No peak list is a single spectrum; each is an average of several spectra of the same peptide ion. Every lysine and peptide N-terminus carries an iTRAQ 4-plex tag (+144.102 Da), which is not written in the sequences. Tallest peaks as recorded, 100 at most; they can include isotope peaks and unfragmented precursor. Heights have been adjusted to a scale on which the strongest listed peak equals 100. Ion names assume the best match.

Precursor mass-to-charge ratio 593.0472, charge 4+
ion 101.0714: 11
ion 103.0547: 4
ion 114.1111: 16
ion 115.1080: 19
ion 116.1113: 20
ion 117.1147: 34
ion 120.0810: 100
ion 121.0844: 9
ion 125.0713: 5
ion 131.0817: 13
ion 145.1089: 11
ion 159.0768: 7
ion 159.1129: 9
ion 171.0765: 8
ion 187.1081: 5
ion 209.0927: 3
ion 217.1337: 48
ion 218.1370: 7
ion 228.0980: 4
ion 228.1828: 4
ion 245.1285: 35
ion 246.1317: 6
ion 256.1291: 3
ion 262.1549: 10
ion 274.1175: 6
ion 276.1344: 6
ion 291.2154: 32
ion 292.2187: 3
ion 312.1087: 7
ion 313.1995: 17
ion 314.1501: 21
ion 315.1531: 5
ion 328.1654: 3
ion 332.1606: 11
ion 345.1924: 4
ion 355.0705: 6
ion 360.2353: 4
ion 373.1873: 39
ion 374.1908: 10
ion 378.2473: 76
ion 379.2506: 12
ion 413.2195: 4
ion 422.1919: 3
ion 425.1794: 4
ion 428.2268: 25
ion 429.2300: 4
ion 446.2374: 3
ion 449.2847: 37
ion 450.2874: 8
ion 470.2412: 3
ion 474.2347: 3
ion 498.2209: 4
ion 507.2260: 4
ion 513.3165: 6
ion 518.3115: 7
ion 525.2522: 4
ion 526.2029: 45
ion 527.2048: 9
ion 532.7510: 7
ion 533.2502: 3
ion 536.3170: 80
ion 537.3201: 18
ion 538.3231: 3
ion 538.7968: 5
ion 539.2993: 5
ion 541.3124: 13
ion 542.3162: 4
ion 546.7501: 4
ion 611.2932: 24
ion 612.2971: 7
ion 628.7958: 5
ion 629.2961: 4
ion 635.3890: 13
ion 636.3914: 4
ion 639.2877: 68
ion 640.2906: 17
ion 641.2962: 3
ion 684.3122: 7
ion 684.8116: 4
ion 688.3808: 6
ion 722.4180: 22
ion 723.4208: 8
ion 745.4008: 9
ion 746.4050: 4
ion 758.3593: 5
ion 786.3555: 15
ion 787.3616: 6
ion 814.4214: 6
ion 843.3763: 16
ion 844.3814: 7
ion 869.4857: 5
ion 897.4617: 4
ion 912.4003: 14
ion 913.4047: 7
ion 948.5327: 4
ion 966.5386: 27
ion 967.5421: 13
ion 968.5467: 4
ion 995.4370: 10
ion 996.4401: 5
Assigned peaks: 291.2154 y_1 | 378.2473 y_2 | 449.2847 y_3 | 536.3170 y_4 | 635.3890 y_5 | 722.4180 y_6 | 869.4857 y_7 | 966.5386 y_8 | 312.1087 b_1 | 526.2029 b_3 | 639.2877 b_4 | 786.3555 b_5 | 843.3763 b_6 | 360.2353 y_2-H2O | 518.3115 y_4-H2O | 948.5327 y_8-H2O | 538.7968 y_9-H2O²⁺ | 313.1995 b_2-H3PO4 | 428.2268 b_3-H3PO4 | 541.3124 b_4-H3PO4 | 688.3808 b_5-H3PO4 | 745.4008 b_6-H3PO4 | 912.4003 b_7-H2O | 611.2932 a_4 | 758.3593 a_5 | 131.0817 int. SA-CO | 159.0768 int. SA | 159.1129 int. SV-CO | 187.1081 int. SV | 217.1337 int. PF-CO | 245.1285 int. PF | 276.1344 int. FQ | 314.1501 int. PFS-H2O | 332.1606 int. PFS | 373.1873 int. PFQ | 470.2412 int. PFQP | 474.2347 int. TPFQ | 101.0714 immonium Q | 120.0810 immonium F | 145.1089 whole tag | 114.1111 reporter | 115.1080 reporter | 116.1113 reporter | 117.1147 reporter | 121.0844 immonium F isotope | 218.1370 int. PF-CO isotope | 246.1317 int. PF isotope | 292.2187 y_1 isotope | 315.1531 int. PFS-H2O isotope | 374.1908 int. PFQ isotope | 379.2506 y_2 isotope | 429.2300 b_3-H3PO4 isotope | 450.2874 y_3 isotope | 527.2048 b_3 isotope | 537.3201 y_4 isotope | 538.3231 y_4 2nd isotope | 539.2993 y_9-H2O²⁺ isotope | 542.3162 b_4-H3PO4 isotope | 612.2971 a_4 isotope | 636.3914 y_5 isotope | 640.2906 b_4 isotope | 641.2962 b_4 2nd isotope | 723.4208 y_6 isotope | 746.4050 b_6-H3PO4 isotope | 787.3616 b_5 isotope | 844.3814 b_6 isotope | 913.4047 b_7-H2O isotope | 967.5421 y_8 isotope | 968.5467 y_8 2nd isotope
Putative peptide: S(+79.97)VDIFGSTPFQPFSVSASK
Match confidence: confident
Mods: phosphorylation on S1 | Chemical formula: C100[13C]6H162N23[15N]2O34P | Calculated monoisotopic mass: 2368.1596 Da | Matched intensity: 89% | Bond coverage: 13 of 18 | Protein match: BMP-2-inducible protein kinase (Bmp2k, Q91Z96) | Residues the ladder does not order: V2-D3, S7-Q11

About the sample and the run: The sample comes from Mus musculus. Precursor fragmentation: HCD.